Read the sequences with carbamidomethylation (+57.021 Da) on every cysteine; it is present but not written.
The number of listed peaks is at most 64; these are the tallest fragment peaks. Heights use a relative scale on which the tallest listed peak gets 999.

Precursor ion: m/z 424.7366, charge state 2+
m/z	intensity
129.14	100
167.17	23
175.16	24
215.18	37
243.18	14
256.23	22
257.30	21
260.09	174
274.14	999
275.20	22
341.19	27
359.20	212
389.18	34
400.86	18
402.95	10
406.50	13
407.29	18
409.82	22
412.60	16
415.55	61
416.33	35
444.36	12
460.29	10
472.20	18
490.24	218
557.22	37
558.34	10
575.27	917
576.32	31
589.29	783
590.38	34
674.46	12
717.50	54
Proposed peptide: MKVTDVR
Confidence in the match: 0.99
Modifications: none
Theoretical neutral mass: 847.4586 Da
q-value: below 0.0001
Species: Staphylococcus aureus
Observed mass: 847.459 Da
Order taken from the database: none
What each peak is:
274.14 y2
575.27 b5
589.29 y5
490.24 y4
359.20 b3
260.09 b2
717.50 y6
557.22 b5-H2O
389.18 y3
590.38 y5+i
576.32 b5+i
341.19 b3-H2O
175.16 y1
256.23 y2-H2O
472.20 y4-H2O

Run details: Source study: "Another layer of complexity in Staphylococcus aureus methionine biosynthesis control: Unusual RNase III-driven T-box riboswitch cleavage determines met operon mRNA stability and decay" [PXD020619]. Organism(s): Staphylococcus aureus subsp. aureus str. Newman. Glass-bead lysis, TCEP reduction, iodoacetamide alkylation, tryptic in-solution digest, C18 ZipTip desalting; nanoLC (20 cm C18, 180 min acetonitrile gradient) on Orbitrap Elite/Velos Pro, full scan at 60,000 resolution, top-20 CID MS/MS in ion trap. Recorded for this sample: strain: Newman; material: cells; medium: chemically defined medium without methionine; treatment: methionine addition after methionine deprivation; dose: 10 mM methionine; time: 240 min after methionine addition; method: Orbitrap Elite, label-free. Enzyme used for proteolysis: trypsin. Peptides were fragmented with CID. Low-resolution MS/MS; allow 0.5 m/z on fragment masses.